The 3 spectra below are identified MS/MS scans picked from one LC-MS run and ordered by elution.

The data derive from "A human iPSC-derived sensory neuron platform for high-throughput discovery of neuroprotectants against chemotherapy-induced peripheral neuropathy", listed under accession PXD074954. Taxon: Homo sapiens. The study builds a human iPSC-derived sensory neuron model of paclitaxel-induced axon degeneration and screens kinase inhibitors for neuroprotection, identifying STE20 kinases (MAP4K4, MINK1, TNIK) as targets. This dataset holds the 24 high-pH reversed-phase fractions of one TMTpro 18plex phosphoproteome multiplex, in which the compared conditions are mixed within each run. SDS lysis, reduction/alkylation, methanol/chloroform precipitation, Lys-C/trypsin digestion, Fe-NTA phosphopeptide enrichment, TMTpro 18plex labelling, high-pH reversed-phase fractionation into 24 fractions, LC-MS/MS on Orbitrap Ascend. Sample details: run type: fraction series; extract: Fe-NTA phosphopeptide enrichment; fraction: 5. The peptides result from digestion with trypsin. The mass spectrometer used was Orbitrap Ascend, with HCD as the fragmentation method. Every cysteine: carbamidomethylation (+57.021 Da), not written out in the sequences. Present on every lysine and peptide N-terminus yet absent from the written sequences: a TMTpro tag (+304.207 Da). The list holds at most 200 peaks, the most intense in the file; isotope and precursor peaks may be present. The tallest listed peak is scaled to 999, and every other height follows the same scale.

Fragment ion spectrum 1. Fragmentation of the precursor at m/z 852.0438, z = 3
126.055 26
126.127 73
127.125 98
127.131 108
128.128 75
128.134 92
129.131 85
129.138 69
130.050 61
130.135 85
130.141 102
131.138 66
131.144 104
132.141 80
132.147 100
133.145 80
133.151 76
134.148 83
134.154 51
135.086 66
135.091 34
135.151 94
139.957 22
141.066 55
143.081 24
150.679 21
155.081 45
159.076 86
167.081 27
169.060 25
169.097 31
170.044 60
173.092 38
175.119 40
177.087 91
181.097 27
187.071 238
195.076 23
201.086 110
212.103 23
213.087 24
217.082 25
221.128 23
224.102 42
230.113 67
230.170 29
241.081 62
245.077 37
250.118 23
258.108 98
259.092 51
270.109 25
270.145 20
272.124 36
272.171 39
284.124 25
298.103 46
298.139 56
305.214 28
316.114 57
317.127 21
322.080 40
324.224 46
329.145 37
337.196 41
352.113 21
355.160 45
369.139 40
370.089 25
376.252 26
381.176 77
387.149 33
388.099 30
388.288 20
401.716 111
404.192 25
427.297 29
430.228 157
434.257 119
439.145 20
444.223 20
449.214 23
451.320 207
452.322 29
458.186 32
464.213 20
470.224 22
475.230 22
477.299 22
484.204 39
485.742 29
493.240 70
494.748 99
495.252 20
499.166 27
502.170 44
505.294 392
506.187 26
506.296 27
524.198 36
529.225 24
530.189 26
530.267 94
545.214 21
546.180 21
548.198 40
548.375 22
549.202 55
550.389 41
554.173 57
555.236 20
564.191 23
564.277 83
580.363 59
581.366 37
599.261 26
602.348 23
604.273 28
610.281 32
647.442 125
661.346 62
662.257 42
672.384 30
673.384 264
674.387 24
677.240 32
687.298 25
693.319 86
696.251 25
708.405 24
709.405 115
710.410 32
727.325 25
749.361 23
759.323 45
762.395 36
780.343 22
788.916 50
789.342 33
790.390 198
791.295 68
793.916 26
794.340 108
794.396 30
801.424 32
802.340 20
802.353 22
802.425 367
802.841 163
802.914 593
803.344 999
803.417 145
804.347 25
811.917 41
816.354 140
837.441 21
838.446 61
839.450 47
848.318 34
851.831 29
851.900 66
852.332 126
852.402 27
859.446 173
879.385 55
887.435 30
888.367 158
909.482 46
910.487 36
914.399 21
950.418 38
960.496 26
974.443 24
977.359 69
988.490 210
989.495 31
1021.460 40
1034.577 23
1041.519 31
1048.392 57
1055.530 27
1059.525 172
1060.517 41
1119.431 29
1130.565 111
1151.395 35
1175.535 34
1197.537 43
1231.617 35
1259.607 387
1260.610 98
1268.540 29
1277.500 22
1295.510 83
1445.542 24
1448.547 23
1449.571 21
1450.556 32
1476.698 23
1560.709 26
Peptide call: EAPAEGEAAEPGS(+79.97)PTAAEGEAASA
Posterior probability: 85%
Precursor mass error: +0.6 ppm; Intensity explained: 38%; Order not shown by the fragments: P11-S13, P14-A22, S23-A24
Fragment assignments: [(177.087, "y(2)"), (974.443, "y(11)"), (1295.510, "y(14)"), (434.257, "b(1)"), (505.294, "b(2)"), (602.348, "b(3)"), (673.384, "b(4)"), (802.425, "b(5)"), (859.446, "b(6)"), (988.490, "b(7)"), (1059.525, "b(8)"), (1130.565, "b(9)"), (1259.607, "b(10)"), (159.076, "y(2)-H2O"), (230.113, "y(3)-H2O"), (687.298, "y(8)-H2O"), (1197.537, "y(14)-H3PO4"), (1277.500, "y(14)-H2O"), (1041.519, "b(8)-H2O"), (477.299, "a(2)"), (960.496, "a(7)"), (1231.617, "a(10)"), (258.108, "internal AEG"), (270.145, "internal PTA"), (272.124, "internal EAA"), (284.124, "internal EPG"), (298.103, "internal EGE-H2O"), (298.139, "internal PAE"), (316.114, "internal EGE"), (322.080, "internal PGS(+79.97)"), (329.145, "internal GEAA"), (355.160, "internal PAEG"), (387.149, "internal AEGE"), (470.224, "internal PTAAE"), (484.204, "internal PAEGE"), (555.236, "internal PAEGEA"), (305.214, "intact tag"), (126.127, "reporter ion"), (127.125, "reporter ion"), (127.131, "reporter ion"), (128.128, "reporter ion"), (128.134, "reporter ion"), (129.131, "reporter ion"), (129.138, "reporter ion"), (130.135, "reporter ion"), (130.141, "reporter ion"), (131.138, "reporter ion"), (131.144, "reporter ion"), (132.141, "reporter ion"), (132.147, "reporter ion"), (133.145, "reporter ion"), (133.151, "reporter ion"), (134.148, "reporter ion"), (134.154, "reporter ion"), (135.151, "reporter ion"), (506.296, "b(2) isotope"), (674.387, "b(4) isotope"), (989.495, "b(7) isotope"), (1260.610, "b(10) isotope")]

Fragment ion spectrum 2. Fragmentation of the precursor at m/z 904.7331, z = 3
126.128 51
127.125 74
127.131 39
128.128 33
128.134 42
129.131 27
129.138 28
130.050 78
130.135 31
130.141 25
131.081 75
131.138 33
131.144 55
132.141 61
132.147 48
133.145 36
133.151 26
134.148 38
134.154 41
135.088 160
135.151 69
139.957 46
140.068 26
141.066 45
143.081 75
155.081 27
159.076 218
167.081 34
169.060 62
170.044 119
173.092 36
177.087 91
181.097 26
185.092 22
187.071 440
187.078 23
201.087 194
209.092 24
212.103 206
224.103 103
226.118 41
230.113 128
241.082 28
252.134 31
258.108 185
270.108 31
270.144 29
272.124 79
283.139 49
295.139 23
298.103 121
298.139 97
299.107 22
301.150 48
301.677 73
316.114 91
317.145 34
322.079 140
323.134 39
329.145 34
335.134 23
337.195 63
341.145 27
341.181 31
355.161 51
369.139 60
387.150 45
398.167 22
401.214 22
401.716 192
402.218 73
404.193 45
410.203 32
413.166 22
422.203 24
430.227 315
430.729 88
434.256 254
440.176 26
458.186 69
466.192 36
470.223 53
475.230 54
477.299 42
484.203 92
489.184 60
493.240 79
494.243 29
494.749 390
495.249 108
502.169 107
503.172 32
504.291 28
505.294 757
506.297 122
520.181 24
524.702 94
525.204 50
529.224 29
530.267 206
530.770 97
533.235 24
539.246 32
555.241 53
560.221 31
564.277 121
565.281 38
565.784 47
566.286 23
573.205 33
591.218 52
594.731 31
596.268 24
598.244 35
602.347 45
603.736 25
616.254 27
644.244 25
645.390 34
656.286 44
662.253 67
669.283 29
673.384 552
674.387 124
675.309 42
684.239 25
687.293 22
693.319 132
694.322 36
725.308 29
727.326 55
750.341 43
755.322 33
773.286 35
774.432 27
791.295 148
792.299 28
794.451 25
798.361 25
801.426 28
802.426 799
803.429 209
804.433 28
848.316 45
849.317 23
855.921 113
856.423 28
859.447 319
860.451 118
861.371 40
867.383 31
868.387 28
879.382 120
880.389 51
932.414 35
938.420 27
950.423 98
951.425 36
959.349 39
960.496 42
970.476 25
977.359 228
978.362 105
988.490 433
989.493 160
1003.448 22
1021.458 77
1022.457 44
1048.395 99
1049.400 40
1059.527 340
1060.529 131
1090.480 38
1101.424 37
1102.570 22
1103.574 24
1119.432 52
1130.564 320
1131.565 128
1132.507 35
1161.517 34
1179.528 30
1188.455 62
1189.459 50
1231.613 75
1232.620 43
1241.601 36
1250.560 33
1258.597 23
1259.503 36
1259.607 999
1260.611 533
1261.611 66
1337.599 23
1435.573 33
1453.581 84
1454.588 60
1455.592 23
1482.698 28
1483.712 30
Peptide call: EAPAEGEAAEPGS(+79.97)PTAAEGEAASAAS
Posterior probability: 85%
Precursor mass error: +0.1 ppm; Intensity explained: 60%; Order not shown by the fragments: P11-S13, P14-A24, A25-S26
Fragment assignments: [(177.087, "y(2)"), (1132.507, "y(13)"), (1453.581, "y(16)"), (434.256, "b(1)"), (505.294, "b(2)"), (602.347, "b(3)"), (673.384, "b(4)"), (802.426, "b(5)"), (859.447, "b(6)"), (988.490, "b(7)"), (1059.527, "b(8)"), (1130.564, "b(9)"), (1259.607, "b(10)"), (159.076, "y(2)-H2O"), (230.113, "y(3)-H2O"), (317.145, "y(4)-H2O"), (1435.573, "y(16)-H2O"), (970.476, "b(7)-H2O"), (1241.601, "b(10)-H2O"), (1482.698, "b(13)-H3PO4"), (477.299, "a(2)"), (645.390, "a(4)"), (774.432, "a(5)"), (960.496, "a(7)"), (1102.570, "a(9)"), (1231.613, "a(10)"), (143.081, "internal AA"), (155.081, "internal PG"), (169.060, "internal EG-H2O"), (173.092, "internal TA"), (187.071, "internal EG"), (201.087, "internal AE"), (252.134, "internal PTA-H2O"), (258.108, "internal AEG"), (270.144, "internal PTA"), (272.124, "internal EAA"), (298.103, "internal EGE-H2O"), (298.139, "internal PAE"), (301.150, "internal AASA"), (316.114, "internal EGE"), (322.079, "internal PGS(+79.97)"), (329.145, "internal GEAA"), (341.181, "internal PTAA"), (355.161, "internal PAEG"), (387.150, "internal AEGE"), (470.223, "internal PTAAE"), (484.203, "internal PAEGE"), (520.181, "internal PGS(+79.97)PT"), (555.241, "internal PAEGEA"), (591.218, "internal PGS(+79.97)PTA"), (126.128, "reporter ion"), (127.125, "reporter ion"), (127.131, "reporter ion"), (128.128, "reporter ion"), (128.134, "reporter ion"), (129.131, "reporter ion"), (129.138, "reporter ion"), (130.135, "reporter ion"), (130.141, "reporter ion"), (131.138, "reporter ion"), (131.144, "reporter ion"), (132.141, "reporter ion"), (132.147, "reporter ion"), (133.145, "reporter ion"), (133.151, "reporter ion"), (134.148, "reporter ion"), (134.154, "reporter ion"), (135.151, "reporter ion"), (299.107, "internal EGE-H2O isotope"), (506.297, "b(2) isotope"), (674.387, "b(4) isotope"), (803.429, "b(5) isotope"), (804.433, "b(5) 2nd isotope"), (860.451, "b(6) isotope"), (989.493, "b(7) isotope"), (1060.529, "b(8) isotope"), (1103.574, "a(9) isotope"), (1131.565, "b(9) isotope"), (1232.620, "a(10) isotope"), (1260.611, "b(10) isotope"), (1261.611, "b(10) 2nd isotope"), (1454.588, "y(16) isotope"), (1455.592, "y(16) 2nd isotope"), (1483.712, "b(13)-H3PO4 isotope")]

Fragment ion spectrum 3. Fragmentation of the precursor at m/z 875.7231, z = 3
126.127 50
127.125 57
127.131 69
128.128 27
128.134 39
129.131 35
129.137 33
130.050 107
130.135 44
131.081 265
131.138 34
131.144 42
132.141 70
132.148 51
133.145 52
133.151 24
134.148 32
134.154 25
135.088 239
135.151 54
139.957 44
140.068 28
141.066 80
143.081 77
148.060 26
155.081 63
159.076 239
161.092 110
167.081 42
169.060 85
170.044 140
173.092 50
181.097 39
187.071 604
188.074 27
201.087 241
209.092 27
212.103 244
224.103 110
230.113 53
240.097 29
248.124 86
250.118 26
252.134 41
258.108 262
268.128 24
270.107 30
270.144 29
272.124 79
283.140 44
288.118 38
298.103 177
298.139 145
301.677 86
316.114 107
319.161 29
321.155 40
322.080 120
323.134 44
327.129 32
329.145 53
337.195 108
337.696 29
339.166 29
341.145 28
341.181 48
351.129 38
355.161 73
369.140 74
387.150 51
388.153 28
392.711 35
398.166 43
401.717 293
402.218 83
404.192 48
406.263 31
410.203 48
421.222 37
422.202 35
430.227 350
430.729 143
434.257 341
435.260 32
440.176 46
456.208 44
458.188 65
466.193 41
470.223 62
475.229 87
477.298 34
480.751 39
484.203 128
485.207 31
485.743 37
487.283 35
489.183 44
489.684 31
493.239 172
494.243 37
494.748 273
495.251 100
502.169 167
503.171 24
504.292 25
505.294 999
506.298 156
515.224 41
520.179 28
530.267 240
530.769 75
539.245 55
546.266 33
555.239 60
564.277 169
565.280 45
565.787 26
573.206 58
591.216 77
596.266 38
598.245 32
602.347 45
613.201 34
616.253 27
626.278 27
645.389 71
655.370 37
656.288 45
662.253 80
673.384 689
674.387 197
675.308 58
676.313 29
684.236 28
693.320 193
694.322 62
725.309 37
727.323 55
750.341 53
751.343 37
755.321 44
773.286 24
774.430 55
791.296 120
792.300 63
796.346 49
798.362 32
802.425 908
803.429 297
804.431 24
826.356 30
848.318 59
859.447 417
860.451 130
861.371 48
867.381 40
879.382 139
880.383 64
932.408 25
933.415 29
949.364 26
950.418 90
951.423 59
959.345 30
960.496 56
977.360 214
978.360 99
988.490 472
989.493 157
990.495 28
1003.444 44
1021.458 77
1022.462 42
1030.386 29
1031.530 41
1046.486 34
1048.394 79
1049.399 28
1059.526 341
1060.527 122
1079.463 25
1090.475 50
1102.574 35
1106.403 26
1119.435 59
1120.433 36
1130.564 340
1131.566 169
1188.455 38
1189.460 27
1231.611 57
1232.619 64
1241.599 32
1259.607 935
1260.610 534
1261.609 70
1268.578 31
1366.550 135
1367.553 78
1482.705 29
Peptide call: EAPAEGEAAEPGS(+79.97)PTAAEGEAASAA
Posterior probability: 90%
Could also be: EAPAEGEAAEPGSPT(+79.97)AAEGEAASAA (5%)
The fragments leave the site open.
Precursor mass error: +0.9 ppm; Intensity explained: 63%; Order not shown by the fragments: P11-A21
Fragment assignments, taking the likeliest candidate: [(161.092, "y(2)"), (248.124, "y(3)"), (319.161, "y(4)"), (1366.550, "y(15)"), (434.257, "b(1)"), (505.294, "b(2)"), (602.347, "b(3)"), (673.384, "b(4)"), (802.425, "b(5)"), (859.447, "b(6)"), (988.490, "b(7)"), (1059.526, "b(8)"), (1130.564, "b(9)"), (1259.607, "b(10)"), (143.081, "y(2)-H2O"), (230.113, "y(3)-H2O"), (1268.578, "y(15)-H3PO4"), (487.283, "b(2)-H2O"), (655.370, "b(4)-H2O"), (1241.599, "b(10)-H2O"), (1482.705, "b(13)-H3PO4"), (406.263, "a(1)"), (477.298, "a(2)"), (645.389, "a(4)"), (774.430, "a(5)"), (960.496, "a(7)"), (1031.530, "a(8)"), (1102.574, "a(9)"), (1231.611, "a(10)"), (131.081, "internal AS-CO"), (141.066, "internal AS-H2O"), (155.081, "internal PG"), (159.076, "internal AS"), (169.060, "internal EG-H2O"), (173.092, "internal TA"), (187.071, "internal EG"), (201.087, "internal AE"), (240.097, "internal AEG-H2O"), (252.134, "internal PTA-H2O"), (258.108, "internal AEG"), (270.144, "internal PTA"), (272.124, "internal EAA"), (298.103, "internal EGE-H2O"), (298.139, "internal PAE"), (316.114, "internal EGE"), (322.080, "internal PGS(+79.97)"), (329.145, "internal GEAA"), (341.181, "internal PTAA"), (355.161, "internal PAEG"), (387.150, "internal AEGE"), (470.223, "internal PTAAE"), (484.203, "internal PAEGE"), (520.179, "internal PGS(+79.97)PT"), (555.239, "internal PAEGEA"), (591.216, "internal PGS(+79.97)PTA"), (126.127, "reporter ion"), (127.125, "reporter ion"), (127.131, "reporter ion"), (128.128, "reporter ion"), (128.134, "reporter ion"), (129.131, "reporter ion"), (129.137, "reporter ion"), (130.135, "reporter ion"), (131.138, "reporter ion"), (131.144, "reporter ion"), (132.141, "reporter ion"), (132.148, "reporter ion"), (133.145, "reporter ion"), (133.151, "reporter ion"), (134.148, "reporter ion"), (134.154, "reporter ion"), (135.151, "reporter ion"), (188.074, "internal EG isotope"), (388.153, "internal AEGE isotope"), (435.260, "b(1) isotope"), (485.207, "internal PAEGE isotope"), (506.298, "b(2) isotope"), (674.387, "b(4) isotope"), (803.429, "b(5) isotope"), (804.431, "b(5) 2nd isotope"), (860.451, "b(6) isotope"), (989.493, "b(7) isotope"), (990.495, "b(7) 2nd isotope"), (1060.527, "b(8) isotope"), (1131.566, "b(9) isotope"), (1232.619, "a(10) isotope"), (1260.610, "b(10) isotope"), (1261.609, "b(10) 2nd isotope"), (1367.553, "y(15) isotope")]